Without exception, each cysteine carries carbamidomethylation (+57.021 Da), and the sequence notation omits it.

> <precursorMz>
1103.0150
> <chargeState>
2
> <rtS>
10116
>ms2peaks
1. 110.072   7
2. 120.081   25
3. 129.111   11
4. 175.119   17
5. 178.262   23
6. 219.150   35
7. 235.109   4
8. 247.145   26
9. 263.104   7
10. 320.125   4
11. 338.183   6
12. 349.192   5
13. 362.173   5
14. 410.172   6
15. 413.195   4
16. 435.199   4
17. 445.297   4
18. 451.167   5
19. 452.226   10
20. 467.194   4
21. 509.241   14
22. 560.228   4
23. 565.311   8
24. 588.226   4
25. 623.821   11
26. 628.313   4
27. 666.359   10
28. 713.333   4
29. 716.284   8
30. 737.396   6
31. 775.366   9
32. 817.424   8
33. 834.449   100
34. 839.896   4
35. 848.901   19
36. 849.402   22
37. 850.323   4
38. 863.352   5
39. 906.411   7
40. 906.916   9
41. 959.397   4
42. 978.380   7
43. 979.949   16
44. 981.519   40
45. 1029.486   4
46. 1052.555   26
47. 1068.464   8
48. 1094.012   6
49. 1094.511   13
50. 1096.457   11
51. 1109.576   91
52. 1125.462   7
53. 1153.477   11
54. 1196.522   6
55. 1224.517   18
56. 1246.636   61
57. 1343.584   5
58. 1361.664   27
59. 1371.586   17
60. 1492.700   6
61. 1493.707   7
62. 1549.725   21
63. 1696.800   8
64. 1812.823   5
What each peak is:
175.119 y1
338.183 y2
452.226 y3
565.311 y4
666.359 y5
737.396 y6
834.449 y7
981.519 y8
1052.555 y9
1109.576 y10
1246.636 y11
623.821 y11^2
1361.664 y12
1492.700 y13
1549.725 y14
775.366 y14^2
1696.800 y15
848.901 y15^2
906.411 y16^2
979.949 y17^2
1029.486 y18^2
247.145 b2
509.241 b4
713.333 b6
959.397 b8
1096.457 b9
1153.477 b10
1224.517 b11
1371.586 b12
435.199 y3-NH3
817.424 y7-NH3
839.896 y15-H2O^2
219.150 a2
1068.464 a9
1196.522 a11
1343.584 a12
1094.012 parent-H2O^2
1094.511 parent-NH3^2
235.109 internal FD-CO
263.104 internal FD
320.125 internal DFG
362.173 internal VFD
410.172 internal FDF
413.195 internal HGAF
451.167 internal DFGM
467.194 internal FDFG
110.072 imm. H
120.081 imm. F
849.402 y15^2+i
906.916 y16^2+i
1493.707 y13+i
ID: FVFDFGMDHGAFPATLNYR [almost certain]
Calculated monoisotopic mass: 2204.0149 Da; Protein's organism: Rhizobium etli

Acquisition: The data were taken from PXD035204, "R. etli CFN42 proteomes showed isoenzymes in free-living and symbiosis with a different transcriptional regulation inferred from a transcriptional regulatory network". organism=Rhizobium etli CFN 42. The sample: strain: CFN42; material: free-living cells; setting: free-living culture; time: 6 h growth; medium: minimal medium with ammonium chloride and succinate. Digestion: trypsin. Tandem mass spectra were obtained on LTQ by means of HCD fragmentation.